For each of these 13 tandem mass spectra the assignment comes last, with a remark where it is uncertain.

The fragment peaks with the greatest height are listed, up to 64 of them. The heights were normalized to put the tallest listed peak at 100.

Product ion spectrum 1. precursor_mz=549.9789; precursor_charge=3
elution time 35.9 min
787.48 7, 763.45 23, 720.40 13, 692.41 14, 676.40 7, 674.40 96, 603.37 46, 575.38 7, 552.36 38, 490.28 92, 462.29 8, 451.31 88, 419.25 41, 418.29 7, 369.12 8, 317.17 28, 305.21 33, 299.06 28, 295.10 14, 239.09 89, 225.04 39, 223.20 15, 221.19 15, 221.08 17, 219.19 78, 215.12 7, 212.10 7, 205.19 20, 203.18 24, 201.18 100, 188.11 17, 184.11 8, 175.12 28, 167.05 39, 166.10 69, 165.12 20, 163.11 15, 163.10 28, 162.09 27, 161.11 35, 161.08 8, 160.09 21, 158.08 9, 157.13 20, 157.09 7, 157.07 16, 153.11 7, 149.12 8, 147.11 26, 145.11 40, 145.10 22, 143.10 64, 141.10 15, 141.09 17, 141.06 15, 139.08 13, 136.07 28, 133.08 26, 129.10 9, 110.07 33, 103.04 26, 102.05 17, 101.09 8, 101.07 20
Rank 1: [iTRAQ8plex]-NAIAIAS[Phospho]ATK[iTRAQ8plex] (very high, 98%)
PTMs: an iTRAQ 8-plex tag on the N-terminus, phosphorylation on S7 and an iTRAQ 8-plex tag on K10; Elemental formula: C55[13C]14H123N18[15N]2O23P; Calculated mass: 1646.9218 Da; Precursor error: -4.2 ppm; Share of listed intensity explained: 28%
Matched peaks: 451.31 y1, 552.36 y2, 419.25 b1, 490.28 b2, 603.37 b3, 674.40 b4, 787.48 b5, 692.41 y4-98, 763.45 y5-98, 462.29 a2, 575.38 a3, 305.21 whole tag

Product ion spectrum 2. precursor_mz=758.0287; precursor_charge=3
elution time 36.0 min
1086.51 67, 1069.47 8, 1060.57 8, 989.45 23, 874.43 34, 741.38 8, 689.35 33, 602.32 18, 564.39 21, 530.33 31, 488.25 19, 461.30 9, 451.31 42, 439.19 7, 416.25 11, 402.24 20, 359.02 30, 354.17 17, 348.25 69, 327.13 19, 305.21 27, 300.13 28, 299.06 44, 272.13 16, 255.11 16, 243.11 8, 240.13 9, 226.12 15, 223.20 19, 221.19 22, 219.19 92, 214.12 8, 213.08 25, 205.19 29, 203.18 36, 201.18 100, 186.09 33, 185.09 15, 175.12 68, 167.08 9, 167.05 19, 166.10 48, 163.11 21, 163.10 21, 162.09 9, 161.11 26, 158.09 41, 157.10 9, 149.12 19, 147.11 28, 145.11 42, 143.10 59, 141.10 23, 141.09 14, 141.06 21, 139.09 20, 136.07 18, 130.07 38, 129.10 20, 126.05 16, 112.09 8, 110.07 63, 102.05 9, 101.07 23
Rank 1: [iTRAQ8plex]-RS[Phospho]PC[Carbamidomethyl]TSLPDNASAELNR (low, 55%) / [iTRAQ8plex]-RSPC[Carbamidomethyl]TS[Phospho]LPDNASAELNR (very low, 35%) / [iTRAQ8plex]-RSPC[Carbamidomethyl]T[Phospho]SLPDNASAELNR (very low, 10%)
The doubt is over which residue is modified.
Matched peaks under the best match: 175.12 y1, 402.24 y3, 602.32 y5, 689.35 y6, 874.43 y8, 989.45 y9, 1086.51 y10, 158.09 y1-17, 272.13 y2-17, 530.33 b2-98, 354.17 b3-18^2, 488.25 b6-98^2, 327.13 int. PDN, 102.05 immonium E, 112.09 immonium R-17

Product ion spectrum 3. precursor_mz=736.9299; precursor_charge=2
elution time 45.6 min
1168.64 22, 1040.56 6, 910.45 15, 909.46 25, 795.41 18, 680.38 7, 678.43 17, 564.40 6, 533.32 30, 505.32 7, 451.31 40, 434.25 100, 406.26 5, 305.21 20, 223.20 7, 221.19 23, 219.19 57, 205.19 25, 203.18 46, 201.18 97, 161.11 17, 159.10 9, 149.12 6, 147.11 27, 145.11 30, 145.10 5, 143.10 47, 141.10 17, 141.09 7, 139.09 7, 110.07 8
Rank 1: [iTRAQ8plex]-EVFDNLK[iTRAQ8plex] (very high, 99%)
PTMs: an iTRAQ 8-plex tag on the N-terminus and an iTRAQ 8-plex tag on K7; Elemental formula: C53[13C]14H109N15[15N]2O19; Calculated mass: 1471.8496 Da; Precursor error: -3.0 ppm; Share of listed intensity explained: 37%
Matched peaks: 451.31 y1, 564.40 y2, 678.43 y3, 434.25 b1, 533.32 b2, 680.38 b3, 795.41 b4, 909.46 b5, 406.26 a1, 505.32 a2, 305.21 whole tag

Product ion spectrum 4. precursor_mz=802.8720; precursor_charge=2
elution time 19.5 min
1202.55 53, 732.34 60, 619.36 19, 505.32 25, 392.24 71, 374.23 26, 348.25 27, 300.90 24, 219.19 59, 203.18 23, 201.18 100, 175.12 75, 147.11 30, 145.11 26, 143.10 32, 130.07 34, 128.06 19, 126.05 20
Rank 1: [iTRAQ8plex]-SINSS[Phospho]PTNMNR (moderate, 80%) / [iTRAQ8plex]-SINS[Phospho]SPTNMNR (very low, 15%)
The doubt is over which residue is modified.
Species: Drosophila melanogaster
Matched peaks under the best match: 175.12 y1, 732.34 y6, 392.24 b1, 505.32 b2, 619.36 b3

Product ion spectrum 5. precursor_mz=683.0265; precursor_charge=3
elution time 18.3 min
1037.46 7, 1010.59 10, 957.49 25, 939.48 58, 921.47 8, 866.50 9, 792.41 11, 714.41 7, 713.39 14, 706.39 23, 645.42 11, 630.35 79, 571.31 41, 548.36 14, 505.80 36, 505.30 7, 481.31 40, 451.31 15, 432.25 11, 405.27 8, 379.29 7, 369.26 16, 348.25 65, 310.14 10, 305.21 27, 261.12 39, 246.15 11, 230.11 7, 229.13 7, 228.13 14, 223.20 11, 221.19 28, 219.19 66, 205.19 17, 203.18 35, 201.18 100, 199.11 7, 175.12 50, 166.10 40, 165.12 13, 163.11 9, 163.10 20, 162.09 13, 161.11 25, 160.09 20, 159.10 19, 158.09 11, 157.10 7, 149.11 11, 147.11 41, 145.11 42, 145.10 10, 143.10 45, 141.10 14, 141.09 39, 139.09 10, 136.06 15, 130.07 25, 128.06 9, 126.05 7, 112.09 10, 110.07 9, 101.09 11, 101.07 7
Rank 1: [iTRAQ8plex]-K[iTRAQ8plex]ASDPET[Phospho]PTSVAR (very high, 98%)
PTMs: an iTRAQ 8-plex tag on the N-terminus, an iTRAQ 8-plex tag on K1 and phosphorylation on T7; Elemental formula: C70[13C]14H144N23[15N]2O31P; Calculated mass: 2046.0608 Da; Precursor error: -1.5 ppm; Share of listed intensity explained: 22%; Species: Drosophila melanogaster
Matched peaks: 175.12 y1, 246.15 y2, 432.25 y4, 630.35 y6, 1037.46 y9, 369.26 b1^2, 1010.59 b4, 505.80 b4^2, 158.09 y1-17, 229.13 y2-17, 713.39 y7-98, 939.48 y9-98, 112.09 immonium R-17

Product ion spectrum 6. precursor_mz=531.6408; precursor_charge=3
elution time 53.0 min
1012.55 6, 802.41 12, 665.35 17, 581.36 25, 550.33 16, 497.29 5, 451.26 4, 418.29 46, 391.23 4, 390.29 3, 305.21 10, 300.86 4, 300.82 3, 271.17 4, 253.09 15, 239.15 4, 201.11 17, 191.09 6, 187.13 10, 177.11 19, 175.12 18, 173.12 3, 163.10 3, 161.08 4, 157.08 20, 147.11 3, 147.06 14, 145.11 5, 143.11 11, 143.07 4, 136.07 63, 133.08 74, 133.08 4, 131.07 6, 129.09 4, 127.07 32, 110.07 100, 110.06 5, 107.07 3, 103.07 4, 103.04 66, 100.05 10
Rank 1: [iTRAQ8plex]-IYPLHDVYIR (very high, 99%)
PTMs: an iTRAQ 8-plex tag on the N-terminus; Elemental formula: C69[13C]7H117N18[15N]O18; Calculated mass: 1591.9029 Da; Precursor error: -1.5 ppm; Share of listed intensity explained: 49%; Species: Drosophila melanogaster
Matched peaks: 175.12 y1, 451.26 y3, 550.33 y4, 665.35 y5, 802.41 y6, 1012.55 y8, 418.29 b1, 581.36 b2, 271.17 y2-17, 390.29 a1, 253.09 int. HD, 110.07 immonium H, 136.07 immonium Y, 305.21 whole tag

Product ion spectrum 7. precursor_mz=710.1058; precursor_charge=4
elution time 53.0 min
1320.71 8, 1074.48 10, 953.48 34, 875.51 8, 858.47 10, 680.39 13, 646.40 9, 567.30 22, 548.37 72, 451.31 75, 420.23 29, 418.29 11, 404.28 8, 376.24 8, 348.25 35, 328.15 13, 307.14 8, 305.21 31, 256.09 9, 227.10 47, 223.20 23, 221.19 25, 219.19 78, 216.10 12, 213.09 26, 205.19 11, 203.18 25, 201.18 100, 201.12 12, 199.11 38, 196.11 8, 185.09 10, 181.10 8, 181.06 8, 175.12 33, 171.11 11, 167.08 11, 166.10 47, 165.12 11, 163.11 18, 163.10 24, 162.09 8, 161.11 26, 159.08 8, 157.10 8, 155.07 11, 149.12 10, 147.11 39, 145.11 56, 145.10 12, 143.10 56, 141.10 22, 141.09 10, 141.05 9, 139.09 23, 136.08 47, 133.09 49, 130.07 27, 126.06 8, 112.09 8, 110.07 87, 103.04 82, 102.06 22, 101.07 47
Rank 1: [iTRAQ8plex]-DFLGTDLSQTSAGS[Phospho]PTPETPK[iTRAQ8plex] (very low, 30%) / [iTRAQ8plex]-DFLGTDLS[Phospho]QTSAGSPTPETPK[iTRAQ8plex] (very low, 30%) / [iTRAQ8plex]-DFLGTDLSQTSAGSPT[Phospho]PETPK[iTRAQ8plex] (very low, 10%) / [iTRAQ8plex]-DFLGTDLSQTS[Phospho]AGSPTPETPK[iTRAQ8plex] (very low, 10%) / other (very low, 20%)
The doubt is over which residue is modified.
Matched peaks under the best match: 451.31 y1, 548.37 y2, 875.51 y5, 420.23 b1, 567.30 b2, 680.39 b3, 953.48 b6, 858.47 y5-17, 101.07 immonium Q, 102.06 immonium E, 305.21 whole tag

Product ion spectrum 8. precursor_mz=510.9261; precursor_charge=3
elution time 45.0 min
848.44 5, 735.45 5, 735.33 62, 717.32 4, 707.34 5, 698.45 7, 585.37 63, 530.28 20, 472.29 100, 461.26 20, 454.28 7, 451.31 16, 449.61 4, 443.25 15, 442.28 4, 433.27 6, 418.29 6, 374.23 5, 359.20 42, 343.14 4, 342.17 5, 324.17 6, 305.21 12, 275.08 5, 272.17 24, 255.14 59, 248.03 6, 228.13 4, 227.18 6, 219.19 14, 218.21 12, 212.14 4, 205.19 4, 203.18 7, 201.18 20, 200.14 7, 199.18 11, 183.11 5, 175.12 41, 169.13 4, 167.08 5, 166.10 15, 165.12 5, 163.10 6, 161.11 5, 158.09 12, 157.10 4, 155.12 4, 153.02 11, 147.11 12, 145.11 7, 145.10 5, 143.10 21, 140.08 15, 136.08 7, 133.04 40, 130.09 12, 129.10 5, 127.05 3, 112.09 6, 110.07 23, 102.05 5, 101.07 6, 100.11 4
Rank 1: [iTRAQ8plex]-S[Phospho]SC[Carbamidomethyl]NLLLSPR (high, 85%) / [iTRAQ8plex]-SS[Phospho]C[Carbamidomethyl]NLLLSPR (very low, 15%)
The doubt is over which residue is modified.
PTMs: an iTRAQ 8-plex tag on the N-terminus, phosphorylation on S1 and carbamidomethylation on C3; Elemental formula: C54[13C]7H108N18[15N]O22PS; Calculated mass: 1529.7580 Da; Precursor error: -1.0 ppm; Share of listed intensity explained: 60%; Species: Drosophila melanogaster
Matched peaks under the best match: 175.12 y1, 272.17 y2, 359.20 y3, 472.29 y4, 585.37 y5, 698.45 y6, 530.28 y9^2, 158.09 y1-17, 255.14 y2-17, 342.17 y3-17, 454.28 y4-18, 228.13 y4-17^2, 461.26 b2-98, 735.33 b4-98, 199.18 int. LL-28, 227.18 int. LL, 275.08 int. C[Carbamidomethyl]N, 112.09 immonium R-17, 133.04 immonium C(cam)

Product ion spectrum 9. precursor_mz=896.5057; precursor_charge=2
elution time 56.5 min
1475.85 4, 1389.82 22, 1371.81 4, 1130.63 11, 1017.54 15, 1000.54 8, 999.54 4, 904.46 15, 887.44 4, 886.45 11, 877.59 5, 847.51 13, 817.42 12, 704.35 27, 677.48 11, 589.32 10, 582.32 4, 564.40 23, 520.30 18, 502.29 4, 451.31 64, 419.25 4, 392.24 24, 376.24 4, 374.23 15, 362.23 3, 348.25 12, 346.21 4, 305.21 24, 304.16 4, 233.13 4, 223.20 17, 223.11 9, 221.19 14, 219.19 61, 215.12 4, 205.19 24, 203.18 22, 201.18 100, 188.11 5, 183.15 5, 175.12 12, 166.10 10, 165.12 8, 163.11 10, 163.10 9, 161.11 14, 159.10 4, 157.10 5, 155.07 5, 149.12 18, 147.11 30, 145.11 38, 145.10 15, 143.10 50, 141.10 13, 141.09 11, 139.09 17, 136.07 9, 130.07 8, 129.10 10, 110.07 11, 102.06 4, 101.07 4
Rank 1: [iTRAQ8plex]-SQS[Phospho]DLSLILK[iTRAQ8plex] (very high, 99%)
PTMs: an iTRAQ 8-plex tag on the N-terminus, phosphorylation on S3 and an iTRAQ 8-plex tag on K10; Elemental formula: C62[13C]14H135N18[15N]2O26P; Calculated mass: 1791.0004 Da; Precursor error: -2.0 ppm; Share of listed intensity explained: 29%
Matched peaks: 451.31 y1, 564.40 y2, 677.48 y3, 877.59 y5, 392.24 b1, 520.30 b2, 502.29 b2-18, 589.32 b3-98, 704.35 b4-98, 817.42 b5-98, 904.46 b6-98, 1017.54 b7-98, 1130.63 b8-98, 847.51 prec-98^2, 101.07 immonium Q, 305.21 whole tag

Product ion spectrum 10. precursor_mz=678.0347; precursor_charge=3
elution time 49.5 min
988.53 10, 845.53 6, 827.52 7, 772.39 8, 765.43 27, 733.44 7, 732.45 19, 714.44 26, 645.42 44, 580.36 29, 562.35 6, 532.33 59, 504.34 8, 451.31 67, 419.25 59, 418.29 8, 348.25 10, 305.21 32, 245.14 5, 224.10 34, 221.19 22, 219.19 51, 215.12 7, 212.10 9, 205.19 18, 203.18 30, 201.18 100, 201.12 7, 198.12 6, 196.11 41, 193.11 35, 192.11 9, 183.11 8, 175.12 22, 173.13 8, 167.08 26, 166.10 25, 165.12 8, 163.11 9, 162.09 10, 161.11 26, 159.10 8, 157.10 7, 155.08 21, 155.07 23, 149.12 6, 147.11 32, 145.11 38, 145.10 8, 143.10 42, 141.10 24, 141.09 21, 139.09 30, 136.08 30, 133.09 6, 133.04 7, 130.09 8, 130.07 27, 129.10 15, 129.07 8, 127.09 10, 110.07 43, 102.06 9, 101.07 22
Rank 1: [iTRAQ8plex]-NLISLTGS[Phospho]PGGAEK[iTRAQ8plex] (high, 90%) / [iTRAQ8plex]-NLISLT[Phospho]GSPGGAEK[iTRAQ8plex] (very low, 10%)
The doubt is over which residue is modified.
PTMs: an iTRAQ 8-plex tag on the N-terminus, phosphorylation on S8 and an iTRAQ 8-plex tag on K14; Elemental formula: C71[13C]14H147N22[15N]2O30P; Calculated mass: 2031.0863 Da; Precursor error: -2.0 ppm; Share of listed intensity explained: 30%
Matched peaks under the best match: 451.31 y1, 580.36 y2, 765.43 y5, 419.25 b1, 532.33 b2, 645.42 b3, 732.45 b4, 845.53 b5, 562.35 y2-18, 988.53 y8-98, 714.44 b4-18, 827.52 b5-18, 504.34 a2, 212.10 int. PGG, 102.06 immonium E, 305.21 whole tag

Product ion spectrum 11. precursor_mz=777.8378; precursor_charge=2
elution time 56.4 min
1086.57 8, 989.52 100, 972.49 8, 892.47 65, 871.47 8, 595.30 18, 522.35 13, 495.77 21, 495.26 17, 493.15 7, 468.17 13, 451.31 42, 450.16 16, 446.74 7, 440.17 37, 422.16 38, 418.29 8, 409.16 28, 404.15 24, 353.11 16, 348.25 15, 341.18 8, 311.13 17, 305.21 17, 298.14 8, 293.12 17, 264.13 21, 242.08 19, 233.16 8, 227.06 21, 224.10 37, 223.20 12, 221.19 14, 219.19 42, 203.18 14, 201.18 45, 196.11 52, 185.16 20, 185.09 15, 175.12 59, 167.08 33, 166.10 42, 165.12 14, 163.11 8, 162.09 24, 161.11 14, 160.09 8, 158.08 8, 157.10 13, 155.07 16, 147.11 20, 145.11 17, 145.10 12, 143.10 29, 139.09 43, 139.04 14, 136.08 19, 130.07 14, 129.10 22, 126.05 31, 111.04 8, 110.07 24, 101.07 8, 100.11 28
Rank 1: [Acetyl]-SDGS[Phospho]PPPSIC[Carbamidomethyl]FIR (high, 85%) / [Acetyl]-S[Phospho]DGSPPPSIC[Carbamidomethyl]FIR (very low, 5%)
The doubt is over which residue is modified.
PTMs: acetylation on the N-terminus, phosphorylation on S4 and carbamidomethylation on C10; Elemental formula: C64H100N17O24PS; Calculated mass: 1553.6585 Da; Precursor error: +1.6 ppm; Share of listed intensity explained: 22%; Species: Drosophila melanogaster
Matched peaks under the best match: 175.12 y1, 595.30 y4, 892.47 y7, 446.74 y7^2, 989.52 y8, 495.26 y8^2, 1086.57 y9, 972.49 y8-17, 227.06 b2-18, 468.17 b5-98

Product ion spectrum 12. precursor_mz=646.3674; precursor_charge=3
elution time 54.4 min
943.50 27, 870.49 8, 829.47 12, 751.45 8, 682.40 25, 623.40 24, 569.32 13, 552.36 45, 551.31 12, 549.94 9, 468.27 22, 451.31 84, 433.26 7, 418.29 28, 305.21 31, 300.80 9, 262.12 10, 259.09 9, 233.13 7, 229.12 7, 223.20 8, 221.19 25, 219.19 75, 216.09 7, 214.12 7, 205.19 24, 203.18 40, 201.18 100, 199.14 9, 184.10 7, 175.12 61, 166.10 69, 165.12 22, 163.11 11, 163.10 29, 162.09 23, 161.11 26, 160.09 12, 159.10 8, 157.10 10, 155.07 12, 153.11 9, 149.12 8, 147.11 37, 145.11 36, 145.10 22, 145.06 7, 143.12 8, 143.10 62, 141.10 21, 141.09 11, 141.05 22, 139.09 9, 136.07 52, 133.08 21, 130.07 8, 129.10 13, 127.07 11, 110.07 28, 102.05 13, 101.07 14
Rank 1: [iTRAQ8plex]-YTIFNVGSGAATK[iTRAQ8plex] (very high, 99%)
PTMs: an iTRAQ 8-plex tag on the N-terminus and an iTRAQ 8-plex tag on K13; Elemental formula: C74[13C]14H141N21[15N]2O25; Calculated mass: 1936.0879 Da; Precursor error: -3.9 ppm; Share of listed intensity explained: 24%; Species: Drosophila melanogaster
Matched peaks: 451.31 y1, 552.36 y2, 623.40 y3, 751.45 y5, 468.27 b1, 569.32 b2, 682.40 b3, 829.47 b4, 943.50 b5, 551.31 b2-18, 216.09 int. SGA, 136.07 immonium Y

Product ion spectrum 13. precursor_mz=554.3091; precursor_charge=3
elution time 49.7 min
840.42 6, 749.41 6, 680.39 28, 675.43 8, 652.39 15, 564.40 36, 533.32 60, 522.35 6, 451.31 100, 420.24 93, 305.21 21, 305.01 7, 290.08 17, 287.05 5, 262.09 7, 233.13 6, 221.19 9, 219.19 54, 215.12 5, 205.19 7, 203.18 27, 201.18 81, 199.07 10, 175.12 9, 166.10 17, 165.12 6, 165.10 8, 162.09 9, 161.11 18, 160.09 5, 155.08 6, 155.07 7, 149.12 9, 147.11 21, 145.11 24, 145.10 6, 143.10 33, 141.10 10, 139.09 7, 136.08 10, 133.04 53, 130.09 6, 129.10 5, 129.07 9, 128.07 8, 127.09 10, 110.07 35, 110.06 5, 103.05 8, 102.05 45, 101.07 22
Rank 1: [iTRAQ8plex]-DLFC[Carbamidomethyl]EQLK[iTRAQ8plex] (very high, 99%)
PTMs: an iTRAQ 8-plex tag on the N-terminus, carbamidomethylation on C4 and an iTRAQ 8-plex tag on K8; Elemental formula: C60[13C]14H121N17[15N]2O21S; Calculated mass: 1659.9116 Da; Precursor error: -3.7 ppm; Share of listed intensity explained: 47%
Matched peaks: 451.31 y1, 564.40 y2, 420.24 b1, 533.32 b2, 680.39 b3, 840.42 b4, 675.43 y3-17, 652.39 a3, 101.07 immonium Q, 102.05 immonium E, 133.04 immonium C(cam), 305.21 whole tag

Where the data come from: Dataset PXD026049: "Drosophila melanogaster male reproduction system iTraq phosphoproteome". The sample material stems from Drosophila melanogaster. Male reproductive systems (testis, accessory gland, ejaculatory duct and bulb) dissected; proteins extracted, digested, iTRAQ-labelled, phosphopeptides enriched with TiO2; LC-MS/MS on Q Exactive HF. Experimental condition: material: male reproductive system (testis, accessory gland, ejaculatory duct, ejaculatory bulb); extract: TiO2 phosphopeptide enrichment; mixed conditions: Wolbachia wMel-infected and uninfected males, 3 replicates each. The protein sample was treated with trypsin for digestion. For these measurements the instrument was Q Exactive HF and fragmentation was done by HCD.